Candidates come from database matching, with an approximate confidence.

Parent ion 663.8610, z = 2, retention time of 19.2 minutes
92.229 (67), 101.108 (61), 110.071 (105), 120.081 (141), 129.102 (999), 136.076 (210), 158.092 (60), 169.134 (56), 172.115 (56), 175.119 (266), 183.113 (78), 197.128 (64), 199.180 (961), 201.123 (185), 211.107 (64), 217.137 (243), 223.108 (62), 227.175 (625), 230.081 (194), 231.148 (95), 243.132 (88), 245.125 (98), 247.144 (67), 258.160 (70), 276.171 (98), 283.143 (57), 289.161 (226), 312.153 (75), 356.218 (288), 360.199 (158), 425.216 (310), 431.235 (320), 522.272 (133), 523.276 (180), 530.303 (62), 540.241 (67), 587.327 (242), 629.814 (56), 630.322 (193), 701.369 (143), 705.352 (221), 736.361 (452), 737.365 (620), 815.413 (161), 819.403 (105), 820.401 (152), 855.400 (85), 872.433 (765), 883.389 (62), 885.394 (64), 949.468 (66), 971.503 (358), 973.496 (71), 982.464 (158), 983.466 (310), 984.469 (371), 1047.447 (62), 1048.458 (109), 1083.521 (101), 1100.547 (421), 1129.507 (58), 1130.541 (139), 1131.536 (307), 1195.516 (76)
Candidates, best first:
1) LIEVGNNGVAAGGR [very strong, 99%]
Precursor error: +1.7 ppm; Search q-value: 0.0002; Order not fixed by the main ion series: none
What each peak is: a2 199.180; y10 872.433; b2 227.175; y12 1100.547; y11 971.503; y5 431.235; b3 356.218; y1 175.119; y7 587.327; y3 289.161; y9 815.413; y4 360.199; y8 701.369; y12-NH3 1083.521; IE internal 243.132; y10-NH3 855.400; y6 530.303; y1-NH3 158.092

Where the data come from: Sample: Drosophila melanogaster. Sample details: material: larval hemolymph; genotype: fat body Mgat2-V5-TurboID (Golgi-targeted); treatment: wing disc ablation. Proteolysis was carried out with trypsin. Precursors were fragmented using HCD; instrument: Q Exactive.